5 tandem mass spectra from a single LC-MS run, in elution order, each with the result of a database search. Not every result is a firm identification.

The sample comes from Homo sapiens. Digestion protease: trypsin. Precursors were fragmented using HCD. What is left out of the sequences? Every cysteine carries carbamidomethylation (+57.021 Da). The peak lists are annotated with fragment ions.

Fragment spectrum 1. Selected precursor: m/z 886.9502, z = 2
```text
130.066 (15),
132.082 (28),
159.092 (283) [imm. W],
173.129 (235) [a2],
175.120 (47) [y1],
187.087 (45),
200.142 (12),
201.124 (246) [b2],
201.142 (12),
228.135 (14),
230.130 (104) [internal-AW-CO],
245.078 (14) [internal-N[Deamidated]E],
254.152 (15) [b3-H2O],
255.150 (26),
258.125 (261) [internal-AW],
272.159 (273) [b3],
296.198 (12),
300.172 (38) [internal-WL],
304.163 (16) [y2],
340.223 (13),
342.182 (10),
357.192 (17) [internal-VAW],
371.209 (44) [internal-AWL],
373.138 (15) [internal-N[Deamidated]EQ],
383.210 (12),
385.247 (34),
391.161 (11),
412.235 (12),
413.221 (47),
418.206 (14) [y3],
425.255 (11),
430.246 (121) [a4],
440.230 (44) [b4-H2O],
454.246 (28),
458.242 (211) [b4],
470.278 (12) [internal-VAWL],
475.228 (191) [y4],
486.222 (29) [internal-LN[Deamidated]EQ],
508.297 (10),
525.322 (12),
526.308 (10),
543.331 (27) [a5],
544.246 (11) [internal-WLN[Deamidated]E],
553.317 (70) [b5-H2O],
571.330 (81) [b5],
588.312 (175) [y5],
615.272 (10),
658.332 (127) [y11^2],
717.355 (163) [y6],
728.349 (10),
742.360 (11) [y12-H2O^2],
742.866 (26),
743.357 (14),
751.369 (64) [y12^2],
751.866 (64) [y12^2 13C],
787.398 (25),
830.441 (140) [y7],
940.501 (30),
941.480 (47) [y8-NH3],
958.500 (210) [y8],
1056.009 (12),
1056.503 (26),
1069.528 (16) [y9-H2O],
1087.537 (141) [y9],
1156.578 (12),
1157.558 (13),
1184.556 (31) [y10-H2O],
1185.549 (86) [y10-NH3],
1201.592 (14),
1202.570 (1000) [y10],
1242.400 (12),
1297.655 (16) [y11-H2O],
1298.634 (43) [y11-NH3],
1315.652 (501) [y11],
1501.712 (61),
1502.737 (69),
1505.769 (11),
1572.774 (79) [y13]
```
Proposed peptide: TVAWLN[Deamidated]EQLELGNER
How sure: 0.99
PTMs: deamidation on N6 | Molecular formula: C77H121N21O27 | Matched intensity: 88% | Protein match: Dual specificity protein phosphatase 6 (DUSP6, Q16828)

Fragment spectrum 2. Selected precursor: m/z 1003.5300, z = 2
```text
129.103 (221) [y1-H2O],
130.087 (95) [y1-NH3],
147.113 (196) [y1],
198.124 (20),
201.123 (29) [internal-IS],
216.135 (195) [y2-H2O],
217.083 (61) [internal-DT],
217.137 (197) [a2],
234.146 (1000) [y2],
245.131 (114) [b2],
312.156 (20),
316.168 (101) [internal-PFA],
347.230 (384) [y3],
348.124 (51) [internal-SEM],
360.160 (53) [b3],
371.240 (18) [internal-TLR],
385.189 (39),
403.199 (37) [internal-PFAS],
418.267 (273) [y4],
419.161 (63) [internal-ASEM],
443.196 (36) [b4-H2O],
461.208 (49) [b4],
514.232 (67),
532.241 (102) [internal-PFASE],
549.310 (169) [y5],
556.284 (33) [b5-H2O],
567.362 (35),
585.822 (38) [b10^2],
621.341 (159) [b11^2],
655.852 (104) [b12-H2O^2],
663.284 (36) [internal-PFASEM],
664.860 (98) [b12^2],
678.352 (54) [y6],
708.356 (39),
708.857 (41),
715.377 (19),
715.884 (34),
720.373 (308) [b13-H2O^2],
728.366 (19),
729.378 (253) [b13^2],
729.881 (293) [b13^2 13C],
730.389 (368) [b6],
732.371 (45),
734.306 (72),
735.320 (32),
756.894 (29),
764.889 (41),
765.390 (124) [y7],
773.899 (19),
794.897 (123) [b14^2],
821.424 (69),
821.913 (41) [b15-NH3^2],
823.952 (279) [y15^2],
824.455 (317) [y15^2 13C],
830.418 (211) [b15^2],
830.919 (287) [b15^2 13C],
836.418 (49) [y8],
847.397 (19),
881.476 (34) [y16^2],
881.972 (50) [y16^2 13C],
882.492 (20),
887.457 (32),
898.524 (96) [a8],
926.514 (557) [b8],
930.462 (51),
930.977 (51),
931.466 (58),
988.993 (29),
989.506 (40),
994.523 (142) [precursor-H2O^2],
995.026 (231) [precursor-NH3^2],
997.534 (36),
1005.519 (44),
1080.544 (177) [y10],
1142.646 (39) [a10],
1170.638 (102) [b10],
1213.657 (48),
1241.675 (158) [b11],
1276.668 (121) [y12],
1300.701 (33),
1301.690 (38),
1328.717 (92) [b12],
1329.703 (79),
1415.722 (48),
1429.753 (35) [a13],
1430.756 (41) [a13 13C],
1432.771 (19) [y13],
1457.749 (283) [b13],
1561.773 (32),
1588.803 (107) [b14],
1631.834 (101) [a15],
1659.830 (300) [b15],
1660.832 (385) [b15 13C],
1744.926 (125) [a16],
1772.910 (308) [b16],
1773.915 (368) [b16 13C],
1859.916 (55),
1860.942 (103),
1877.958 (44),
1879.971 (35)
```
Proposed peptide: MIDTLRPVPFASEMAISK
How sure: 0.99
PTMs: none | Molecular formula: C89H148N22O26S2 | Matched intensity: 87% | Protein match: Dual specificity protein phosphatase 6 (DUSP6, Q16828)

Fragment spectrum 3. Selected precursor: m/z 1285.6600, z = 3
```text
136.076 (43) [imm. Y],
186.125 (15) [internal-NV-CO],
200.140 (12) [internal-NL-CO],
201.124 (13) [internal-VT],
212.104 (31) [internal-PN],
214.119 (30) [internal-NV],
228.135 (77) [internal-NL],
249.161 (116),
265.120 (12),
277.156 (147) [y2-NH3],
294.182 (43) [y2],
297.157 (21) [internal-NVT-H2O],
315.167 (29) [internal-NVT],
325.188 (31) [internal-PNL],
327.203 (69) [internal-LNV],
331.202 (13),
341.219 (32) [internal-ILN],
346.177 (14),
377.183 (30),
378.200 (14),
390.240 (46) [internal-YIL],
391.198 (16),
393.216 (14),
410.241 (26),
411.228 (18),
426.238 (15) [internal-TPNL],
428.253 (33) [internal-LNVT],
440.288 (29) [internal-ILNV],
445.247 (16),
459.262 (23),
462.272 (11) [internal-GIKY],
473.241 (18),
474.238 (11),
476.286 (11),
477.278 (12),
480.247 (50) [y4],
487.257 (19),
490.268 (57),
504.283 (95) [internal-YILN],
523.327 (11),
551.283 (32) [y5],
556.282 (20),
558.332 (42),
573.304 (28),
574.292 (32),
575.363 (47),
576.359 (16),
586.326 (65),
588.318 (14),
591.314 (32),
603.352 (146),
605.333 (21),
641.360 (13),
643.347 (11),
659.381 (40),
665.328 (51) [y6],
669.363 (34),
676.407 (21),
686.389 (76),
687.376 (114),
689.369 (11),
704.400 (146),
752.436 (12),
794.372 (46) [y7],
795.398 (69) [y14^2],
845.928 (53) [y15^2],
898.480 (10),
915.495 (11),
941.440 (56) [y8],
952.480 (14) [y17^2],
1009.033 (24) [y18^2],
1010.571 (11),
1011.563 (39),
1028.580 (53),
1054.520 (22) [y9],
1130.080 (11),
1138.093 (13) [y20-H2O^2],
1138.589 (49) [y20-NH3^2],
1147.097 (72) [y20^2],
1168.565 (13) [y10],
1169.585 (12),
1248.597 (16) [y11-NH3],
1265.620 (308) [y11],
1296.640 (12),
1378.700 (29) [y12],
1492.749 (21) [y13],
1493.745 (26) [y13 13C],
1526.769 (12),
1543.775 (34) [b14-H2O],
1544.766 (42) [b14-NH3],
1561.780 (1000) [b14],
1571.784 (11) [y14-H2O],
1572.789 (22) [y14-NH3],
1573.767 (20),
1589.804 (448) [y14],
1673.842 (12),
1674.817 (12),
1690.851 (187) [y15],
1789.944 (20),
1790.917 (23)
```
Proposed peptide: DSTNLDVLEEFGIKYILNVTPNLPNLFENAGEFK isolated at M+1
How sure: 0.65
Runners-up: DSTN[Deamidated]LDVLEEFGIKYILNVTPNLPNLFENAGEFK [0.25]; another sequence or form [0.10]
The 1 Da shift has two readings: isotope or deamidation.
Protein match: Dual specificity protein phosphatase 6 (DUSP6, Q16828)

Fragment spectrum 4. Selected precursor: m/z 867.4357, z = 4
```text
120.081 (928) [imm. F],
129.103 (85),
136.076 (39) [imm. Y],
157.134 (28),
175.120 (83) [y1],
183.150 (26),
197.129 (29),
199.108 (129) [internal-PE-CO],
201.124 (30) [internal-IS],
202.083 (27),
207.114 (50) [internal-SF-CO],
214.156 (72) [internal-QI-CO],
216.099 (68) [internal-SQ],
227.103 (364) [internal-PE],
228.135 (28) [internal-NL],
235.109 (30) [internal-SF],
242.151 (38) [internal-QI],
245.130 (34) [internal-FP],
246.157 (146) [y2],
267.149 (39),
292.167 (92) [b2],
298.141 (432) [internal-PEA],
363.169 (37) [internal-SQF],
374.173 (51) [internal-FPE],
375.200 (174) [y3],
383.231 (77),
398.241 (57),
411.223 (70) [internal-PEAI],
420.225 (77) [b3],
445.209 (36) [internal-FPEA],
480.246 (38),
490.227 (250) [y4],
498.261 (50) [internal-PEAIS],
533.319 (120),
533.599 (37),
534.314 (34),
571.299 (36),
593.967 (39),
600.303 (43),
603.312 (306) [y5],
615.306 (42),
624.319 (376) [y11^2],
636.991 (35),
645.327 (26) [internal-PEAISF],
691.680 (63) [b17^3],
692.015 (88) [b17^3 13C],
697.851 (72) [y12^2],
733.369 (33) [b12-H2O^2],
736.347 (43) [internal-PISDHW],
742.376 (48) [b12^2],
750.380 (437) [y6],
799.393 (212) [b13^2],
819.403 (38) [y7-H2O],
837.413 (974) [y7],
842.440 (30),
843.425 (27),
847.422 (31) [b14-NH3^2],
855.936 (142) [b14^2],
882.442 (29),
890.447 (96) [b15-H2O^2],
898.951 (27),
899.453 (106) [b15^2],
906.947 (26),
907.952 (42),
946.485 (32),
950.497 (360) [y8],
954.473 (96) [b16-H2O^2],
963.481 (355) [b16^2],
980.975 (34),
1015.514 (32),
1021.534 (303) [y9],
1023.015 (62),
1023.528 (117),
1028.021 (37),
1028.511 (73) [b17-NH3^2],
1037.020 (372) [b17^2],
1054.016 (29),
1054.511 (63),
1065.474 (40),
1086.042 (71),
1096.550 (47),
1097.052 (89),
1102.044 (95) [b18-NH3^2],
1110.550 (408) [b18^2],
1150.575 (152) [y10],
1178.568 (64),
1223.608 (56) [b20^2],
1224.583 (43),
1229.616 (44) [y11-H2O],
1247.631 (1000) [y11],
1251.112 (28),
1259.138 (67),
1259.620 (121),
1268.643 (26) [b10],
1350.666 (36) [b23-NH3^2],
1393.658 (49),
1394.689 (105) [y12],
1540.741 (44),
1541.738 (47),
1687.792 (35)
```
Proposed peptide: YKQIPISDHWSQNLSQFFPEAISFIDEAR
How sure: 0.99
PTMs: none | Molecular formula: C160H232N40O47 | Matched intensity: 82%

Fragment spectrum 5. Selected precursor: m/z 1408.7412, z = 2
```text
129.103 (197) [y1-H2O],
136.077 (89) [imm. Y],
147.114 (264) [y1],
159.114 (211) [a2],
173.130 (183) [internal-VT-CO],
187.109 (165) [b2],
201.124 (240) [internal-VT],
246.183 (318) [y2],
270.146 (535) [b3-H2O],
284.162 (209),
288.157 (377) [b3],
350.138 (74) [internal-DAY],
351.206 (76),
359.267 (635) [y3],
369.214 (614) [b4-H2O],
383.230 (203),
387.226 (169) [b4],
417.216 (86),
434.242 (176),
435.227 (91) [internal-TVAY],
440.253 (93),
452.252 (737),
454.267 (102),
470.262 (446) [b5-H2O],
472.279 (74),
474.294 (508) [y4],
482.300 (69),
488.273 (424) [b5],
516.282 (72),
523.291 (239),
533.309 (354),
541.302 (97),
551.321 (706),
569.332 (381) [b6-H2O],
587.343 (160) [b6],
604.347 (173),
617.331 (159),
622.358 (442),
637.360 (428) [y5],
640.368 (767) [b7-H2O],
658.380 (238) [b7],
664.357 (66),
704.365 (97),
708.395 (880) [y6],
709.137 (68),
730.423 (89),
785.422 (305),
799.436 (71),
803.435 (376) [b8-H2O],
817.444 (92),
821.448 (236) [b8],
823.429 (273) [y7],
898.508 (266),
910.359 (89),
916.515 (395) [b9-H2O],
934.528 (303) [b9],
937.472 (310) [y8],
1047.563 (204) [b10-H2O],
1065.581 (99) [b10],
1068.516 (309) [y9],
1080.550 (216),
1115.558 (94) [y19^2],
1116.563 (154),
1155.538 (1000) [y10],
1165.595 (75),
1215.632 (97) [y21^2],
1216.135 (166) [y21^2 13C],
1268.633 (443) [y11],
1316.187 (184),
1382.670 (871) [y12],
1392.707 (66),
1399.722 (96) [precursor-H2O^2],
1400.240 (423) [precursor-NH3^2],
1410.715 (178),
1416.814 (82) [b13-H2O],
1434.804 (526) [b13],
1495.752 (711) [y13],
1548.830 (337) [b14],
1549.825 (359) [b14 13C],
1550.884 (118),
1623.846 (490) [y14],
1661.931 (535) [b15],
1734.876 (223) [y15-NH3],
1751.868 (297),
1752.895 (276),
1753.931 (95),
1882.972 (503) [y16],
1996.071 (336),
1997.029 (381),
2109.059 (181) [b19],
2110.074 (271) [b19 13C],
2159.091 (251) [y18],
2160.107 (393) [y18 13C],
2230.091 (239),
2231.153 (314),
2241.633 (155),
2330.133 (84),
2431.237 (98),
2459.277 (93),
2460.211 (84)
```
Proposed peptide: SVTVTVAYLMQKLNLSMNDAYDIVK
How sure: 0.99
PTMs: none | Molecular formula: C125H206N30O39S2 | Matched intensity: 69% | Protein match: Dual specificity protein phosphatase 6 (DUSP6, Q16828)